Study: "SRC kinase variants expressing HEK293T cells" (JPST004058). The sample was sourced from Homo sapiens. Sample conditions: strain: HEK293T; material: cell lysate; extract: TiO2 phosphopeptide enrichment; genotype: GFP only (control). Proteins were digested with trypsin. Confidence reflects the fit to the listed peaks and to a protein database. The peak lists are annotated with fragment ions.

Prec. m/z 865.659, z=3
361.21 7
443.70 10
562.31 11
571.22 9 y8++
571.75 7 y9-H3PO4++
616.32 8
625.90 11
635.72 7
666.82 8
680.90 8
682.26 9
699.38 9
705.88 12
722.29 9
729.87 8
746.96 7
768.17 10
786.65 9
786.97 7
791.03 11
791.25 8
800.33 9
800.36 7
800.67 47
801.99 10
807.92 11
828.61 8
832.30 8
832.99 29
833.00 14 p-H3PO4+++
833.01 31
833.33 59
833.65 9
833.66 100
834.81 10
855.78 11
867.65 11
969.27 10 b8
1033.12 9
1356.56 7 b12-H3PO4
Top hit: S(+79.97)AS(+79.97)PHDVDLC(+57.02)LVS(+79.97)PC(+57.02)EFEHR (uncertain)
Measured neutral mass: 2593.955 Da